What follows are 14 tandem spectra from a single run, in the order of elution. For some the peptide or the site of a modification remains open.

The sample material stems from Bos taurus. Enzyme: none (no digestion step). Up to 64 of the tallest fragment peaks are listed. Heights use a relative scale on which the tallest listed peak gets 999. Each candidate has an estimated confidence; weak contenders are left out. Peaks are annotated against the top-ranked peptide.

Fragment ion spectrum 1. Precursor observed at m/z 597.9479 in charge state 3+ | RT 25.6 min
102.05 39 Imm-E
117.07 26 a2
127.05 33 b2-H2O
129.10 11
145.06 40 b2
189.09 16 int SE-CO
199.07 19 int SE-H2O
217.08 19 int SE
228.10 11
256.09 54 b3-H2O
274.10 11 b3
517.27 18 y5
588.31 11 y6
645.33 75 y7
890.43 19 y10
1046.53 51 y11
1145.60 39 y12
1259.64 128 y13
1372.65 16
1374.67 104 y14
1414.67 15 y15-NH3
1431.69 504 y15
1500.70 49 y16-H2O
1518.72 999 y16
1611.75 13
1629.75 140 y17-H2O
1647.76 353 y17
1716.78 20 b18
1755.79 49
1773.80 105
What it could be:
  GSESGDNVRSSAGAVRDAG 0.99
Elemental formula: C68H114N26O31; Share of listed intensity explained: 93%; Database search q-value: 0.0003; From protein: ATPase inhibitor, mitochondrial (ATP5IF1, P01096); Residues whose order the peaks leave open: G1-S2, S10-A12, V15-A18

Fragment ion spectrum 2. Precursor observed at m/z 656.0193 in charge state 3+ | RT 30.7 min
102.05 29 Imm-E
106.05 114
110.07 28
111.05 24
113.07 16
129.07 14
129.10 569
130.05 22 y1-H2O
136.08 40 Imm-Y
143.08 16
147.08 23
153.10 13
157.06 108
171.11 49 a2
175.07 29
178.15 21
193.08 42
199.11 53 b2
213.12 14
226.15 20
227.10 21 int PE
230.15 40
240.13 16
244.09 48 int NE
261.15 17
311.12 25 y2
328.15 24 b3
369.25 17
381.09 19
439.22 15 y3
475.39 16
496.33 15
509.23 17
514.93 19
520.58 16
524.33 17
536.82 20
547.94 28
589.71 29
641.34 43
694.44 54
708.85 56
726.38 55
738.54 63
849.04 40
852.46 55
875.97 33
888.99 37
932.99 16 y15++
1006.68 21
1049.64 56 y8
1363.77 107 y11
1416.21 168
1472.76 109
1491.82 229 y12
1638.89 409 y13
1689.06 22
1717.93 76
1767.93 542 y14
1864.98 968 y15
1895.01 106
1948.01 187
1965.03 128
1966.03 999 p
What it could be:
  TPEFQANEVRKVKKYE 0.99
Elemental formula: C88H140N24O27; Share of listed intensity explained: 58%; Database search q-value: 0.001; From protein: Inosine-5'-monophosphate dehydrogenase 2 (IMPDH2, Q3SWY3); Residues whose order the peaks leave open: A6-E8, V9-K13, Y15-E16

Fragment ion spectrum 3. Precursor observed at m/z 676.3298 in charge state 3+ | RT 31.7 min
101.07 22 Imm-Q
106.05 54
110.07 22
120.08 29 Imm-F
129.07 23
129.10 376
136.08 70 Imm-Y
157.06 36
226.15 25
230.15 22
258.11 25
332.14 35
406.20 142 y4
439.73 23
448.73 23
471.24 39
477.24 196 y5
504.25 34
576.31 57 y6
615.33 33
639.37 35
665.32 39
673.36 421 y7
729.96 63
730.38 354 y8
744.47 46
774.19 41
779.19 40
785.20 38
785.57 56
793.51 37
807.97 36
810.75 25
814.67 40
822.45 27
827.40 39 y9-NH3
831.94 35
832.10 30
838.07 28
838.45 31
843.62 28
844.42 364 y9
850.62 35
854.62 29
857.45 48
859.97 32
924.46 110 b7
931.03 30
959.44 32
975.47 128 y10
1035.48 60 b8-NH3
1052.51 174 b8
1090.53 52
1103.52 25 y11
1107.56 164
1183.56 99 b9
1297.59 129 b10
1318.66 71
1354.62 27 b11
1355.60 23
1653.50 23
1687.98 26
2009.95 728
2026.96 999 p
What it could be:
  AERKFYEQMNGPVAGSSR 0.90
Elemental formula: C86H135N27O28S; Share of listed intensity explained: 56%; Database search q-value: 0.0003; From protein: Elongation factor 1-delta (EEF1D, A5D989); Residues whose order the peaks leave open: A1-E7, G15-R18

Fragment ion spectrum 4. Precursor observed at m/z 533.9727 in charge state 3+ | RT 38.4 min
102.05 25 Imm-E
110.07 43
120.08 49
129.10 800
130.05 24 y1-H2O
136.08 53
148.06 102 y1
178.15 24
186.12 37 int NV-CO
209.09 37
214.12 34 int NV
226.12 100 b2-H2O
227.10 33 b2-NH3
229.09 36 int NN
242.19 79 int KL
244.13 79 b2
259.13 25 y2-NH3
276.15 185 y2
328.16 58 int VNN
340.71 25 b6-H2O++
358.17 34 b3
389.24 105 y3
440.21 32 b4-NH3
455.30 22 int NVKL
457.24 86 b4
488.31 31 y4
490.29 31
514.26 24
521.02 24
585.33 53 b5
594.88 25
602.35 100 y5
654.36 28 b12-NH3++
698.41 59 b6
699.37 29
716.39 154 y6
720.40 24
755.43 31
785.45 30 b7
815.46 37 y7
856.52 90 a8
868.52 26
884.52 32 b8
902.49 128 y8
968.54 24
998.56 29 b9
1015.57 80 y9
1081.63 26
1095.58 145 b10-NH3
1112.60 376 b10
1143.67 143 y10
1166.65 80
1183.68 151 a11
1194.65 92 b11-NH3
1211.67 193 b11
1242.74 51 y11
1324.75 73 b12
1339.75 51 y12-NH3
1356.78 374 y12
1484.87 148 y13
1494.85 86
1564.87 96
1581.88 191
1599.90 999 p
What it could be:
  DKNVKLSVNNVLKE 0.99
Elemental formula: C69H122N20O23; Share of listed intensity explained: 73%; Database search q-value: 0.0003; From protein: Transferrin receptor protein 1 (TFRC, A0AAA9U1C1); Residues whose order the peaks leave open: none

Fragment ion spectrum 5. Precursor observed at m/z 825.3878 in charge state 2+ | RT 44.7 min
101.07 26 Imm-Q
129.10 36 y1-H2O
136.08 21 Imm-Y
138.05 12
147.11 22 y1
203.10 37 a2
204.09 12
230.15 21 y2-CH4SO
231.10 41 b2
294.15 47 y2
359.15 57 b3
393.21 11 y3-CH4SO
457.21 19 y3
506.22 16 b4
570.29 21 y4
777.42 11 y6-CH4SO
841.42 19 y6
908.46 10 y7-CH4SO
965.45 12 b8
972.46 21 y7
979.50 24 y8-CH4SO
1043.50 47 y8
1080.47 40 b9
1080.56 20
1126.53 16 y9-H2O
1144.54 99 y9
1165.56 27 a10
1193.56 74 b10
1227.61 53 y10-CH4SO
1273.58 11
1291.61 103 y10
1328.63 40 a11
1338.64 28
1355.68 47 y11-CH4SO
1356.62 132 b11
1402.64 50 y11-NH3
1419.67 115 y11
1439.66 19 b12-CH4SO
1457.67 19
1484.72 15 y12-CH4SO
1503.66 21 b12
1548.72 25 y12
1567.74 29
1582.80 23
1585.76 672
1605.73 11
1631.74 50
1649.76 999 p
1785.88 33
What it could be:
  TEQFTAMRDLYM(ox)K 0.99
Elemental formula: C71H112N18O23S2; Share of listed intensity explained: 72%; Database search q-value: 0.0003; Residues whose order the peaks leave open: none

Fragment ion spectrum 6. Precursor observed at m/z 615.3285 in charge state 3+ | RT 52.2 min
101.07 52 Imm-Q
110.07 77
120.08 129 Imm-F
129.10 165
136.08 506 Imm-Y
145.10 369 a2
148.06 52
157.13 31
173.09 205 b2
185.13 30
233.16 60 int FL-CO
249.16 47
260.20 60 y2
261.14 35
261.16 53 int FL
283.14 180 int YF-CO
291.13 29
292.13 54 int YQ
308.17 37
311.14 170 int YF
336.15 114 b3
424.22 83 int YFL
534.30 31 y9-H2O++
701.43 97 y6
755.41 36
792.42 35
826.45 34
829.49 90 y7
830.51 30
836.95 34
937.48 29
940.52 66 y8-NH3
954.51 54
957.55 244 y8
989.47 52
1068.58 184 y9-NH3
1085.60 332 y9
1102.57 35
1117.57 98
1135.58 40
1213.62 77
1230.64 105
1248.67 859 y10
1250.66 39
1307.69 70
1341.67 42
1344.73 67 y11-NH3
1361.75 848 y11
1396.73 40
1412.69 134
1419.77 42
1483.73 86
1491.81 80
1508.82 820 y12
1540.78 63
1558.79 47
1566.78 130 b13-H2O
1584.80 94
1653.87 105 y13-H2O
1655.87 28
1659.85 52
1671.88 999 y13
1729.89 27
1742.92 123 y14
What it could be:
  TAYFLYQQQGRLDKL 0.99
Elemental formula: C85H130N22O24; Share of listed intensity explained: 78%; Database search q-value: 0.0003; Residues whose order the peaks leave open: G10-D13, K14-L15

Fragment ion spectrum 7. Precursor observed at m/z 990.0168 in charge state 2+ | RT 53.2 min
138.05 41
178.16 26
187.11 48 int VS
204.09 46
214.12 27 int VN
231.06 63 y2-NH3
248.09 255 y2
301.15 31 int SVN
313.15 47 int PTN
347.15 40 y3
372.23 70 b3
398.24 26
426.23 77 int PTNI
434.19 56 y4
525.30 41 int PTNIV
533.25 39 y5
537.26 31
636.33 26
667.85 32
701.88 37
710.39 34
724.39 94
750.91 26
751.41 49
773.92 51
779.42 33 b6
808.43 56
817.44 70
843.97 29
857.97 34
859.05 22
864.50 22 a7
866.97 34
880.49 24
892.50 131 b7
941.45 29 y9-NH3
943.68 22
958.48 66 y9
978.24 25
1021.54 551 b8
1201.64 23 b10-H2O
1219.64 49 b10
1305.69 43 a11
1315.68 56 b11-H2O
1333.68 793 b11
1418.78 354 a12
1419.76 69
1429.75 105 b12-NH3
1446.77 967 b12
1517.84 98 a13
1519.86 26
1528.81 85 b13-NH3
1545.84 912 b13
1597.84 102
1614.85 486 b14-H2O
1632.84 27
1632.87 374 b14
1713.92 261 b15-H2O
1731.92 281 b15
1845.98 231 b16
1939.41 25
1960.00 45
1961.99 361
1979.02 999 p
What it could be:
  SKRPFYIEPTNIVSVND 0.99
Elemental formula: C89H139N23O28; Share of listed intensity explained: 84%; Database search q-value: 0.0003; From protein: Neutral amino acid transporter 9 (SLC38A9, A0A3Q1MJ94); Residues whose order the peaks leave open: S1-R3, P4-Y6, P9-T10

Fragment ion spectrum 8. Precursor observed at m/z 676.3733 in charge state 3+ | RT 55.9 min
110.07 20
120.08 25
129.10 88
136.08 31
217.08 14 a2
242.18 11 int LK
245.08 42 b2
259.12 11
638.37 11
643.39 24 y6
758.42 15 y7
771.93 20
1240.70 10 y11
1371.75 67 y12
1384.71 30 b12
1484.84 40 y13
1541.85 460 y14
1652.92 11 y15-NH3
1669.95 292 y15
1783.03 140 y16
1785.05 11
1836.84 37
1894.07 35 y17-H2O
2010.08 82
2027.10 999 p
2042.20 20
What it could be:
  DELKGIMVRNIDLVAQRG 0.90
Elemental formula: C86H151N27O27S; Share of listed intensity explained: 86%; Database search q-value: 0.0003; From protein: Vesicle-associated membrane protein 7 (VAMP7, Q17QI5); Residues whose order the peaks leave open: D1-E2, V8-I11, L13-G18

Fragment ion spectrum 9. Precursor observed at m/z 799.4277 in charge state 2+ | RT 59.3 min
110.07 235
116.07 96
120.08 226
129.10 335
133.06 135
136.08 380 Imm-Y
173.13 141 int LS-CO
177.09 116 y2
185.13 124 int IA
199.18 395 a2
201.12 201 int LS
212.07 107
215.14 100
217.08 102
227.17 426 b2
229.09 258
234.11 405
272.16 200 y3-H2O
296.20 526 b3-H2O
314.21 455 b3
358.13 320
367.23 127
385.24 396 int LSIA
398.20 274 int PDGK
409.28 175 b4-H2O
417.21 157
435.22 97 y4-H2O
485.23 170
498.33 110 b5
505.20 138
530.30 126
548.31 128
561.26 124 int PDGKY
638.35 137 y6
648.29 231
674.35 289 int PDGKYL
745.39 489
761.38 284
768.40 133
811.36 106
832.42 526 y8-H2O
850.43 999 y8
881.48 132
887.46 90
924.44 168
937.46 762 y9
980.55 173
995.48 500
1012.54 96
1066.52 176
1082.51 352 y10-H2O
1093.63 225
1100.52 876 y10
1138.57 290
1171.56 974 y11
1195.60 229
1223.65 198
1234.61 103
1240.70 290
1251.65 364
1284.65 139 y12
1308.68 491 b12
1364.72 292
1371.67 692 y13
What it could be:
  ILSIAYSPDGKYLAS 0.99
Elemental formula: C74H116N16O23; Share of listed intensity explained: 57%; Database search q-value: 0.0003; From protein: Superkiller complex protein 8 (SKIC8, Q32LN7); Residues whose order the peaks leave open: P8-D9, G10-Y12, A14-S15

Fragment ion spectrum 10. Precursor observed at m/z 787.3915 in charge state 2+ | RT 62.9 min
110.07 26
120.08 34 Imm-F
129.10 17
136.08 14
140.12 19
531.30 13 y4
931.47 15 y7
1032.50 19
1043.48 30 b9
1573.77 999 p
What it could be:
  (pyro)-QAAFLEERDAWVR 0.60

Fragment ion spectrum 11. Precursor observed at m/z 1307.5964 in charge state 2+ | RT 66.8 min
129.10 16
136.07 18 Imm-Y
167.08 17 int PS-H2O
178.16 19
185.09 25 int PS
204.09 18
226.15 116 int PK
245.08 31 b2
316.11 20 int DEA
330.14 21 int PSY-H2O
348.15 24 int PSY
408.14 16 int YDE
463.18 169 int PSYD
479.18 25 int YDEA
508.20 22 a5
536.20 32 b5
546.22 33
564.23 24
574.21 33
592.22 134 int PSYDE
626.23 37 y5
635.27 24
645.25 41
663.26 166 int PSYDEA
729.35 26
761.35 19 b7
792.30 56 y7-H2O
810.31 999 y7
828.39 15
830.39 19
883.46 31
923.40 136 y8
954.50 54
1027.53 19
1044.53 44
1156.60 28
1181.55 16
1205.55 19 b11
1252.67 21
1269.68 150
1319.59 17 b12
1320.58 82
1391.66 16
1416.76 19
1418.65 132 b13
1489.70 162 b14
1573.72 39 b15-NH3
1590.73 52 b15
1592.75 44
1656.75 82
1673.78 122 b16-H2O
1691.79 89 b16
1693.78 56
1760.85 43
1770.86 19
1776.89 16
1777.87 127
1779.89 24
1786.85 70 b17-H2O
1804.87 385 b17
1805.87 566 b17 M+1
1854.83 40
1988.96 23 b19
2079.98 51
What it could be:
  DESGFPKPPSYNVATTLPSYDEAE 0.90
Elemental formula: C116H168N26O43; Share of listed intensity explained: 75%; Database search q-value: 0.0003; From protein: Nedd4 family interacting protein 1 (NDFIP1, A0A3Q1MAX3); Residues whose order the peaks leave open: D1-E2, S3-F5, P6-K7, P8-Y11, P18-S19, Y20-E24

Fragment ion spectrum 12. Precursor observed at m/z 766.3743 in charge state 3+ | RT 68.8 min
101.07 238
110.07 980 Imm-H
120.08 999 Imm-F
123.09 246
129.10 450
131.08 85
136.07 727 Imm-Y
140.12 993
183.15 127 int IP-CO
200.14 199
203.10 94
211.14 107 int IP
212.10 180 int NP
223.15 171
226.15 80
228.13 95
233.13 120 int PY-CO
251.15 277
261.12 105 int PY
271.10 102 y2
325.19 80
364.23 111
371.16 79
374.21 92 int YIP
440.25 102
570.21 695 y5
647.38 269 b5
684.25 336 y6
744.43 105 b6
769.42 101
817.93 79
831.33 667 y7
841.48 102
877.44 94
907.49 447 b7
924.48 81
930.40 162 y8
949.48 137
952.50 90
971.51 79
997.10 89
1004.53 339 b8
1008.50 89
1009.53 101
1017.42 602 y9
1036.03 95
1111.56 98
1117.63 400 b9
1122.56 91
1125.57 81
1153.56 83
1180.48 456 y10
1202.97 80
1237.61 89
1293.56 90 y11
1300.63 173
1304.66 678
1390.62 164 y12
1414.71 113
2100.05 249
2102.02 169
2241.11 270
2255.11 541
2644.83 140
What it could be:
  IEKYIPYPLYSVFNPSDHD 0.99
Elemental formula: C109H153N23O32; Share of listed intensity explained: 53%; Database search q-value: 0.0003; From protein: Serine protease HGFAC (HGFAC, E1BCW0); Residues whose order the peaks leave open: I1-I5, P15-D17, H18-D19

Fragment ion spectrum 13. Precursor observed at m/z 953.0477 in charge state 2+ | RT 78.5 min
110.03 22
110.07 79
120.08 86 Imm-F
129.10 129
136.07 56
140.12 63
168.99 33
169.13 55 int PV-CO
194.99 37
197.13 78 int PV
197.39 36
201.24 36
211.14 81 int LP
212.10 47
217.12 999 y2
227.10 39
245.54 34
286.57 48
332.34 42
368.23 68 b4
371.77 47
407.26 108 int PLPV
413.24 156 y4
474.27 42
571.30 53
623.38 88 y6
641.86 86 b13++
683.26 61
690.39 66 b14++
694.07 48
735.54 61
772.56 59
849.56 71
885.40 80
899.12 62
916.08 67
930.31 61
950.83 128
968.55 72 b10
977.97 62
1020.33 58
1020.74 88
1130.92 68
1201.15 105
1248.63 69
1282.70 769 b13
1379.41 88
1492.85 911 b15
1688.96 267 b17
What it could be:
  KPAAPSFGVLSNLPLPVPT 0.90
Elemental formula: C90H145N21O24; Share of listed intensity explained: 65%; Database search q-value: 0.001; From protein: Vacuolar protein sorting-associated protein 37A (VPS37A, Q29RR7); Residues whose order the peaks leave open: K1-A4, P5-L10, S11-L13, P16-V17, P18-T19

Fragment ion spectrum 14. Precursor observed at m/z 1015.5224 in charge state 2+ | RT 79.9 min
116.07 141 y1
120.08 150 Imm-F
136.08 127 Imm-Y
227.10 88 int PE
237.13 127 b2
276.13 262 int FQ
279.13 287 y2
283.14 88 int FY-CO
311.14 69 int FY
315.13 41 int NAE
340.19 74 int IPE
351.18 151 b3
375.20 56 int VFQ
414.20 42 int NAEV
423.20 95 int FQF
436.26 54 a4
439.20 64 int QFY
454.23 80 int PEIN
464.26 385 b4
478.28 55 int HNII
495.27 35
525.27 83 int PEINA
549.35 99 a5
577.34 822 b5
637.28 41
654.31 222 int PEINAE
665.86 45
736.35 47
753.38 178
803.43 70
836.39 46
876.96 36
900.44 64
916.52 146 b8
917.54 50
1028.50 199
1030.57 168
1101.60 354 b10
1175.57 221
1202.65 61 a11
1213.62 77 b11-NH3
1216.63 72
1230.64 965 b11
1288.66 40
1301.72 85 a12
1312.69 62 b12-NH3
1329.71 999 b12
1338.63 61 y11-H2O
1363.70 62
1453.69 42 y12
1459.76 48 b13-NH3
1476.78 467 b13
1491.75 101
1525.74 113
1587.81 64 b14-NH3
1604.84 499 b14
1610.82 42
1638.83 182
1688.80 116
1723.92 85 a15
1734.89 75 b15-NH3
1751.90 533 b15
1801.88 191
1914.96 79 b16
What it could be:
  VHNIIPEINAEVFQFYP 0.99
Elemental formula: C97H140N22O26; Share of listed intensity explained: 80%; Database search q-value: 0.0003; From protein: Leucine-rich repeats and immunoglobulin-like domains protein 2 (LRIG2, E1BIT3); Residues whose order the peaks leave open: V1-H2, P6-I8, N9-A10